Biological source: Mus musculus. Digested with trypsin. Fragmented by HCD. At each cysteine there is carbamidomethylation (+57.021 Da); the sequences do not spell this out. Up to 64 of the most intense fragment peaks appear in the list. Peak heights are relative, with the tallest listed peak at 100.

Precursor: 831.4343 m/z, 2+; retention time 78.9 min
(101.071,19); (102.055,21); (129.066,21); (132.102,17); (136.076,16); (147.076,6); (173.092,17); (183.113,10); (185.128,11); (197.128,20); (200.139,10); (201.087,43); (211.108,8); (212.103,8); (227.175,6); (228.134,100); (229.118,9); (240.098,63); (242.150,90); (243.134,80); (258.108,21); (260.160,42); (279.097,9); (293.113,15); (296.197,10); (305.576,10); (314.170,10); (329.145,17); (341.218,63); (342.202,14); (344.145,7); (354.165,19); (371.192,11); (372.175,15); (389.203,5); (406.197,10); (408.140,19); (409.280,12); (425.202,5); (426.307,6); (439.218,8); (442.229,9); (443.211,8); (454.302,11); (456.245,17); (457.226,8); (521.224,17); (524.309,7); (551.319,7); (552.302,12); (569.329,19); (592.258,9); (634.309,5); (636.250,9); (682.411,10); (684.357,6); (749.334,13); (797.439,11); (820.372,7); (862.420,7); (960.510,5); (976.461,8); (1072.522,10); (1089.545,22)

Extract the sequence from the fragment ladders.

Given a precursor m/z of 831.4343 and a charge of 2+, the neutral mass equals 1660.854 Da.

The y series goes from the C-terminus, and its starting value is water plus a proton (19.018):
y1 132.102: +113.084 = L/I
y2 260.160: +128.058 = Q
y3 389.203: +129.043 = E
Subtract the last y ion from the whole peptide (MH+): 1272.66 = an open gap

b ions, from the N-terminus, starting at a proton (1.007):
b2 228.134: +227.127 = a mass that would fit A + R, or L/I + N, or Q + V
b3 341.218: +113.084 = L/I
b4 454.302: +113.084 = L/I
b5 569.329: +115.027 = D
b6 682.411: +113.082 = L/I
b7 797.439: +115.028 = D
b8 960.510: +163.071 = Y
b9 1089.545: +129.035 = E

Across the two ladders, b 1089.545 to the complement of y 389.203: 184.12 = a mass that would fit A + L/I

Partial sequence: [gap 227.127]LLDLDYE[gap 184.12]EQL. Each L may be isoleucine.

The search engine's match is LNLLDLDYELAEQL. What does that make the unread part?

227.127: LN, 227.127 by calculation
184.12: LA, 184.121 by calculation
Its calculated mass is 1660.856 Da, and the precursor gives 1660.854.

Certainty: 0.99
What each peak is:
228.13  b2+
242.15  y2-H2O+
243.13  y2-NH3+
341.22  b3+
240.10  int. EQ-H2O
201.09  int. AE
260.16  y2+
1089.55  b9+
102.06  Imm-E
258.11  int. EQ
569.33  b5+
408.14  int. DYE
101.07  Imm-Q
173.09  int. AE-CO
329.15  int. AEQ
456.25  int. NLLD
132.10  y1+
521.22  int. LDYE
136.08  Imm-Y
293.11  int. YE
372.18  y3-NH3+
342.20  int. LLD
552.30  b5-NH3+
797.44  b7+
454.30  b4+
371.19  y3-H2O+
185.13  int. LA
314.17  int. ELA
200.14  a2+
406.20  int. YEL
682.41  b6+
1072.52  b9-NH3+
442.23  y4-H2O+
279.10  int. DY
229.12  int. LD
211.11  b2-NH3+
457.23  int. LDLD
443.21  y4-NH3+
551.32  b5-H2O+
344.15  int. DLD
684.36  y6-H2O+
227.18  int. LL
426.31  a4+
960.51  b8+
389.20  y3+